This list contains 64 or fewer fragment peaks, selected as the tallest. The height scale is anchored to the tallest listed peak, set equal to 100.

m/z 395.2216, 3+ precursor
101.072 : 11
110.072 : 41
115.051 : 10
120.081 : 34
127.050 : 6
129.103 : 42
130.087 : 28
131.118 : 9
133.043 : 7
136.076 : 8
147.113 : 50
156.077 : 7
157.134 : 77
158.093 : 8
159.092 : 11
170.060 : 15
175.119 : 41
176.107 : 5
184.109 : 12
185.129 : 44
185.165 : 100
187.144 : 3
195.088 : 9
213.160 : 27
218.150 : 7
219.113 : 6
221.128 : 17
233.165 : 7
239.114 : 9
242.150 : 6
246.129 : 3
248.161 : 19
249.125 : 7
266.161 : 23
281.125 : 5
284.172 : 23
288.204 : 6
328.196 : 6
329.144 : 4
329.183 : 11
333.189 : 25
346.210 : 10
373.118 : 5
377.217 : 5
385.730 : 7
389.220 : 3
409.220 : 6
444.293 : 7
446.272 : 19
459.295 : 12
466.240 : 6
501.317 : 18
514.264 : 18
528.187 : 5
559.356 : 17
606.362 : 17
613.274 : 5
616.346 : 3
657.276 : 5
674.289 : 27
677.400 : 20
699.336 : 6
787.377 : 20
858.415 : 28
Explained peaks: 185.165 -> a2; 147.113 -> y1; 129.103 -> y1-H2O; 110.072 -> immonium H; 858.415 -> y7; 130.087 -> y1-NH3; 213.160 -> b2; 674.289 -> y5; 284.172 -> y2; 266.161 -> y2-H2O; 787.377 -> y6; 514.264 -> y4; 249.125 -> y4-NH3++; 133.043 -> immonium C(cam); 409.220 -> y3-H2O; 528.187 -> internal C[+57.0215]SE[+14.0157]H; 389.220 -> prec-H2O+++
Suggested sequence: LVIALC[+57.0215]SE[+14.0157]HK [0.90]
Calculated mass: 1182.6431 Da | Precursor error: -0.1 ppm | Share of listed intensity explained: 43% | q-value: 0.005 | Protein's organism: Neurospora crassa | Measured neutral mass: 1182.643 Da | Residues whose order the peaks leave open: L1-V2, S7-E8

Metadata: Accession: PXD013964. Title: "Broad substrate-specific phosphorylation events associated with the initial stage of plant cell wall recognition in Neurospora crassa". The sample material stems from Neurospora crassa. Sample conditions: strain: FGSC 2489; genotype: wild type; medium: Vogel's salts, pre-grown on 2% sucrose; treatment: cellobiose; dose: 0.5%; time: 2 minute. For digestion, trypsin was used. Mass spectrometer: Q Exactive.